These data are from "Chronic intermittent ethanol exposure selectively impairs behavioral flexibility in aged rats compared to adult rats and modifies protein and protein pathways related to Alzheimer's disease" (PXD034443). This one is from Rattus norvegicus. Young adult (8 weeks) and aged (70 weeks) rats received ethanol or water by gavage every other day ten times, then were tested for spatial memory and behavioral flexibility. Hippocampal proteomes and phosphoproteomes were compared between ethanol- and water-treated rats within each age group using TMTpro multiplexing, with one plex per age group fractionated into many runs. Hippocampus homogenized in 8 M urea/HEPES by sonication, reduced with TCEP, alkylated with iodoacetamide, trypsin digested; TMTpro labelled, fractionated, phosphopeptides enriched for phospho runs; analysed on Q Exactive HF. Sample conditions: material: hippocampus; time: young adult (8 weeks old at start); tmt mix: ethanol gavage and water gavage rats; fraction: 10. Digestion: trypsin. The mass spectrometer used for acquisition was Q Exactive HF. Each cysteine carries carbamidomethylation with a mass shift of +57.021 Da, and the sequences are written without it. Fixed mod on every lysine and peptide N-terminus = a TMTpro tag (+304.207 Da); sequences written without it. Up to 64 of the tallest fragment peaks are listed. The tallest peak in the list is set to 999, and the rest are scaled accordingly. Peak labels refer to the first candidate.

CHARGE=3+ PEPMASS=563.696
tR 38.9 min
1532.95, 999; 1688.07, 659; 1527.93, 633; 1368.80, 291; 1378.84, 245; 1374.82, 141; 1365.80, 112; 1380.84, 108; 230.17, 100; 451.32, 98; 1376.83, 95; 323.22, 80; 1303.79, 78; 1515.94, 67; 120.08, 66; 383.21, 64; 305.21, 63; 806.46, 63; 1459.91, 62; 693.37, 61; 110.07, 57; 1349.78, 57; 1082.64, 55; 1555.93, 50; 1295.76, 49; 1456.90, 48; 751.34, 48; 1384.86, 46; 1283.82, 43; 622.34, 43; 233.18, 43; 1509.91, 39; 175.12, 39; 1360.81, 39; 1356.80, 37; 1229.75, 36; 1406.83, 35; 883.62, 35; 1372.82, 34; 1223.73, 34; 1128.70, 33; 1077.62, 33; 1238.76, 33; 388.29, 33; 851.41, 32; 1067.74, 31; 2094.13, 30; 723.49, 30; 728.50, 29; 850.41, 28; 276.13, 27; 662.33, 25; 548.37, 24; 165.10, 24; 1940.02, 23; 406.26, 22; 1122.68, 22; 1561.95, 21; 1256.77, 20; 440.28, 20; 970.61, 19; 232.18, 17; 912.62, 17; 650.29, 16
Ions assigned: 451.32: y1; 305.21: intact tag; 806.46: b5; 693.37: b4; 1283.82: y6; 622.34: b3; 883.62: y2; 1238.76: b6; 1067.74: y4; 406.26: b1
Sequence: TSEAIKK
ID confidence: 0.90
Matched intensity: 9%
Bond coverage: 5 of 6
Species: Rattus norvegicus